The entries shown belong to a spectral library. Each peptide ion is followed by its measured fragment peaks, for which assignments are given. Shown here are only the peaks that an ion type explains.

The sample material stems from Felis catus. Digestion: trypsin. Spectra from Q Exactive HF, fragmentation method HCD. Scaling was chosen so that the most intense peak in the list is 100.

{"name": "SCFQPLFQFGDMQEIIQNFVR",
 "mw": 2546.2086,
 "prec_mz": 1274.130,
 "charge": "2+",
 "moz": [2082.073, 1871.922, 1724.848, 1707.821, 1596.789, 1449.728, 1277.665, 1146.627, 1018.557, 889.524, 776.451, 663.360, 535.303, 486.271, 421.256, 358.214, 339.203, 338.116, 276.136, 211.144, 183.149, 175.119],
 "RelativeIntensity": [65, 42, 41, 30, 100, 66, 56, 23, 22, 19, 41, 38, 21, 31, 13, 31, 11, 12, 79, 94, 60, 39],
 "ion": ["y17", "y15", "y14", "y14-NH3", "y13", "y12", "y10", "y9", "y8", "y7", "y6", "y5", "y4", "internal FQPL", "y3", "internal PLF", "internal QPL", "b3", "internal FQ", "internal PL", "internal PL-CO", "y1"]}
Probability: 0.98

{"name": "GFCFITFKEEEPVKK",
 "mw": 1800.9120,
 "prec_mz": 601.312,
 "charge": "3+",
 "moz": [1234.668, 1133.629, 986.551, 858.456, 729.415, 617.839, 471.329, 325.225, 308.107, 276.171, 275.208, 261.160, 251.085, 233.166, 223.089, 215.139, 205.097, 197.128, 187.144, 177.102, 169.134, 147.113, 130.087, 129.102],
 "RelativeIntensity": [7, 5, 9, 11, 5, 6, 16, 6, 9, 5, 15, 6, 9, 11, 12, 6, 28, 10, 7, 100, 5, 15, 11, 64],
 "ion": ["y10", "y9", "y8", "y7", "y6", "y10 2+", "y4", "internal PVK", "b3", "internal FK", "y2", "internal FI", "internal FC", "internal FI-CO", "internal FC-CO", "internal IT", "b2", "internal PV", "internal IT-CO", "a2", "internal PV-CO", "y1", "y1-NH3", "y1-H2O"]}
Probability: 0.99

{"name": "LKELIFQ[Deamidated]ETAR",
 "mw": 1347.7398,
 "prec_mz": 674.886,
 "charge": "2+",
 "moz": [1107.570, 1089.558, 978.526, 865.442, 752.358, 605.285, 484.312, 476.245, 371.230, 353.217, 347.204, 243.135, 242.187, 231.097, 203.104, 175.120, 120.081, 102.056],
 "RelativeIntensity": [100, 12, 59, 60, 78, 16, 13, 18, 41, 11, 17, 12, 35, 18, 11, 43, 15, 8],
 "ion": ["y9", "y9-H2O", "y8", "y7", "y6", "y5", "b4", "y4", "b3", "b3-H2O", "y3", "internal EL", "b2", "internal ET", "internal ET-CO", "y1", "imm F", "imm E"]}
Probability: 0.99

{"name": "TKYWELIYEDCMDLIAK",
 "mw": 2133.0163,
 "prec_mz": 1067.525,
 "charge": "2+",
 "moz": [1313.599, 1200.533, 934.499, 908.416, 793.402, 708.336, 592.276, 479.192, 444.318, 429.214, 408.143, 393.214, 375.204, 350.149, 331.233, 322.154, 316.130, 243.134, 230.151, 227.175, 218.150, 215.140, 212.141, 199.181, 185.129, 159.092, 147.113],
 "RelativeIntensity": [27, 64, 16, 16, 35, 28, 35, 70, 45, 28, 15, 87, 35, 93, 29, 16, 43, 17, 100, 17, 83, 25, 15, 16, 27, 58, 52],
 "ion": ["y11", "y10", "b7", "y8", "y7", "b5", "internal YWEL", "internal YWE", "y4", "internal WEL", "internal YED", "b3", "b3-H2O", "internal YW", "y3", "internal YW-CO", "internal WE", "internal EL", "b2", "internal LI", "y2", "internal EL-CO", "b2-H2O", "internal LI-CO", "internal IA", "imm W", "y1"]}
Probability: 0.99